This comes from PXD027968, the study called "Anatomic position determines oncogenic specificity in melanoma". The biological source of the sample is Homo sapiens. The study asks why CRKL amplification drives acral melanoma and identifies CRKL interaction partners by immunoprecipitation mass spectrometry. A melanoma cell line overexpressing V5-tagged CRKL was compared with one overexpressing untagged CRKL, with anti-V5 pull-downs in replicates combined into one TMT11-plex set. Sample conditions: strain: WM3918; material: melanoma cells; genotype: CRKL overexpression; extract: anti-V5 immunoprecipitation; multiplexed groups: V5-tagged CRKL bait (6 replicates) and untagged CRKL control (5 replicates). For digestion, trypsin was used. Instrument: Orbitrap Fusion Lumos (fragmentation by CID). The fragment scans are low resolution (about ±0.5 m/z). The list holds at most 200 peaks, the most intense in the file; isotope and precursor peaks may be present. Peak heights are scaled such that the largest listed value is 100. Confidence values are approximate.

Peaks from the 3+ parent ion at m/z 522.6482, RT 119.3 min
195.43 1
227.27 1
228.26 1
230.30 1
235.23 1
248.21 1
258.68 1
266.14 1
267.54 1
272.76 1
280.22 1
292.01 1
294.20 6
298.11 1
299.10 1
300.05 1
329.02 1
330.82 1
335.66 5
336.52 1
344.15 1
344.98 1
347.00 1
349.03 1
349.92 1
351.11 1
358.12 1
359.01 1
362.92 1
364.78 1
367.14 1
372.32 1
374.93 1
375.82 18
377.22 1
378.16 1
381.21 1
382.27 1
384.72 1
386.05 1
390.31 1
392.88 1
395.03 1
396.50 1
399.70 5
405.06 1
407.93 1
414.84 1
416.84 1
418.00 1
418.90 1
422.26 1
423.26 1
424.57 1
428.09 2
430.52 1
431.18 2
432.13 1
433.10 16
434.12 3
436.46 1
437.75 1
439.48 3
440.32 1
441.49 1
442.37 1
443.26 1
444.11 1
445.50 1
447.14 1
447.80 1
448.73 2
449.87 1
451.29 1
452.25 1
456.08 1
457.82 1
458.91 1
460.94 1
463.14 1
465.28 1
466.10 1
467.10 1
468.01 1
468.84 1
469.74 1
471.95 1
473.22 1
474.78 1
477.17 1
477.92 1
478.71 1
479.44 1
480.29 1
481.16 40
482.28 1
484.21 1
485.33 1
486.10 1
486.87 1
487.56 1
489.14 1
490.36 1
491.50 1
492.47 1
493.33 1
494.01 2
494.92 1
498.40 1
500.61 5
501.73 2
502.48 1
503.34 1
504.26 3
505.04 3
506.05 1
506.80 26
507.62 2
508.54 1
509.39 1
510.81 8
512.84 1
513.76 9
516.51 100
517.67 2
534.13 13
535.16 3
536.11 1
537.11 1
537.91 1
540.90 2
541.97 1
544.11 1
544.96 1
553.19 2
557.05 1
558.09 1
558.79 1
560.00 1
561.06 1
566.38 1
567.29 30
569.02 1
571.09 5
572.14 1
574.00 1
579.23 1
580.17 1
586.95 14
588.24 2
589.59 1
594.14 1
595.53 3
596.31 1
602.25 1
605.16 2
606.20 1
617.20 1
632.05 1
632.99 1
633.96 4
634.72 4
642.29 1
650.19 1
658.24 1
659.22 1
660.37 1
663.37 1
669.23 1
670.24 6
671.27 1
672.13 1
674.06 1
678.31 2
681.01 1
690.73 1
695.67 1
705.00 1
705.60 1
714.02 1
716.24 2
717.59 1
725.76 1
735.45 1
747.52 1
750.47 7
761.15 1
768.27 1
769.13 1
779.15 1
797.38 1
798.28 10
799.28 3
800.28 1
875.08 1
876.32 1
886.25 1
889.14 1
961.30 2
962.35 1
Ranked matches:
#1 (+229.16)-DLLVQYATGK(+229.16) (prob. 0.99)
Modified residues: a TMT 6/10/11-plex tag on the N-terminus and a TMT 6/10/11-plex tag on K10; Formula: C66[13C]8H122N14[15N]2O20; Calculated mass: 1564.9230 Da; Intensity explained: 38%; Bond coverage: 6 of 9; Source protein: Protein SDA1 homolog (SDAD1, Q9NVU7); Residues: 245-254
Marked peaks: 375.82 y5-H2O^2; 399.70 b5^2; 433.10 y2; 434.12 y2 13C; 448.73 y6^2; 481.16 b6^2; 534.13 y3; 535.16 y3 13C; 567.29 b8^2; 571.09 b3; 572.14 b3 13C; 586.95 b9-H2O^2; 588.24 y4-NH3; 605.16 y4; 606.20 y4 13C; 670.24 b4; 671.27 b4 13C; 798.28 b5; 799.28 b5 13C; 961.30 b6; 962.35 b6 13C